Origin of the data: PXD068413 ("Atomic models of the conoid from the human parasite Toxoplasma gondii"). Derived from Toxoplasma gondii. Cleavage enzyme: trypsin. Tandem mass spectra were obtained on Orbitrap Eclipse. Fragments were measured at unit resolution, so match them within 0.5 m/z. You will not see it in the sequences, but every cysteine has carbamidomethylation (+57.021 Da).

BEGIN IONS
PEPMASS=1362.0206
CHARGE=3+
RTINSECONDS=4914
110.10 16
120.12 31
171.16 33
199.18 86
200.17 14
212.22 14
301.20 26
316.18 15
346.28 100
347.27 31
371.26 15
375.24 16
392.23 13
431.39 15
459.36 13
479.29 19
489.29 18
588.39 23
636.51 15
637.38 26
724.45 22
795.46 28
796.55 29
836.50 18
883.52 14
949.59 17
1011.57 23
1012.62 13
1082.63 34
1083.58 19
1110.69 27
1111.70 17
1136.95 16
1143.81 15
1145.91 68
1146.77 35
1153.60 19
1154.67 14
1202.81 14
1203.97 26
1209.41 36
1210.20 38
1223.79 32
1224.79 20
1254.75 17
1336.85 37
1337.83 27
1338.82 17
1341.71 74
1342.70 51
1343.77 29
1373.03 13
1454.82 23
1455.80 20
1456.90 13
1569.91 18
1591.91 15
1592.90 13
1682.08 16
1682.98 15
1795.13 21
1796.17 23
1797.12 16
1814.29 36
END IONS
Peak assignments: 346.28 b(3), 199.18 b(2), 1341.71 y(14), 1145.91 y(23)^2, 1342.70 y(14)+i, 1209.41 y(35)^3, 1082.63 y(11), 171.16 a(2), 120.12 imm. F, 796.55 y(16)^2, 795.46 y(8), 637.38 y(6), 1454.82 y(15), 724.45 y(7), 1455.80 y(15)+i, 479.29 y(4), 1083.58 y(11)+i, 1153.60 y(12), 1254.75 y(13), 1682.08 b(15), 375.24 y(3)-NH3, 110.10 imm. H, 1591.91 y(16), 431.39 a(4), 1682.98 b(15)+i, 1154.67 y(12)+i, 1592.90 y(16)+i, 392.23 y(3), 459.36 b(4)
Peptide matches:
  VVFLPNYNVSHAQVIIPASDLSQHISTAGTEASGTSNMK (90%)
Molecular formula: C178H283N49O59S
Monoisotopic mass: 4083.0371 Da
Precursor mass error: +0.7 ppm
Matched intensity: 54%
From protein: Alpha-1,4 glucan phosphorylase (TGME49_310670, S8EYF4)
Protein positions: 694-732
Neutral mass: 4083.040 Da
Order taken from the database: P5-I15, P17-Q23, G29-E31, G34-T35, N37-K39